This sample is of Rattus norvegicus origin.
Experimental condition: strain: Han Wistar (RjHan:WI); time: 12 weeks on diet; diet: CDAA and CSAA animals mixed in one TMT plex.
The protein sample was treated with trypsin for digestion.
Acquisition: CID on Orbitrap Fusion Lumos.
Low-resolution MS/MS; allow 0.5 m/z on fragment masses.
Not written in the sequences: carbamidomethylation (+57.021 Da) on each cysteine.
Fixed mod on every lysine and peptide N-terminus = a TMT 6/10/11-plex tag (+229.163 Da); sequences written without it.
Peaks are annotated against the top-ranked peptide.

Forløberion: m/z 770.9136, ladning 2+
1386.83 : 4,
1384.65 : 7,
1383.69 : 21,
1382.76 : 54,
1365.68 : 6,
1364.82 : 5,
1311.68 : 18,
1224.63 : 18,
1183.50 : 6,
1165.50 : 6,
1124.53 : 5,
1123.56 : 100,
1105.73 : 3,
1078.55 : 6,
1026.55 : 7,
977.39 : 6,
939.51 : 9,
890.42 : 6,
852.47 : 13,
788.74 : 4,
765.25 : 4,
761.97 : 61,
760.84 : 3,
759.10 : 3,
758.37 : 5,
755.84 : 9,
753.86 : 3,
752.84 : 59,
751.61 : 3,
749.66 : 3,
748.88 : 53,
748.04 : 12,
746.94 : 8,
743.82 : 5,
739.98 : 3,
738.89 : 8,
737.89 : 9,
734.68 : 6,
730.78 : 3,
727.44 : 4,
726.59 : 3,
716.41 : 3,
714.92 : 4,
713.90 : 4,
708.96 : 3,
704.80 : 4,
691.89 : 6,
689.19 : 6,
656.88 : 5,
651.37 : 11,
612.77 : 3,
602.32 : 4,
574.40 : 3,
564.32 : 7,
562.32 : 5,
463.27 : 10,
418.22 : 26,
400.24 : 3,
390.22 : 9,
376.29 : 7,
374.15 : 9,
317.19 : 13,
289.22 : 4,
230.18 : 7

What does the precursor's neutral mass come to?
1539.813 Da, i.e. (m/z − 1.00728) × 2.

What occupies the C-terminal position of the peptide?
It is lysine (K).

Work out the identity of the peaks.
y1 (376.29); y2 (463.27); y3 (564.32); y4 (651.37); y6 (852.47); y7 (939.51); y8 (1026.55); y9 (1123.56); y9++ (562.32); y10 (1224.63); y10++ (612.77); b1 (317.19); b2 (418.22); b4 (602.32); b7 (890.42); b8 (977.39); b9 (1078.55); b10 (1165.50); y5-H2O++ (374.15); b2-H2O (400.24); b6-H2O (758.37); a1 (289.22); a2 (390.22); a4 (574.40); precursor-H2O++ (761.97); y9 iso1 (1124.53)

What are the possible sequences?
STPSSSNSTSK 99%

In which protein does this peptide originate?
Phosphatidylinositol-binding clathrin assembly protein (Picalm, O55012), residues 378 to 388.

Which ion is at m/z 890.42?
Ion: b7. m/z: 890.42. Corresponds to the first 7 residues (STPSSSN), charge 1+.

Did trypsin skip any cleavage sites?
Missed sites: 0.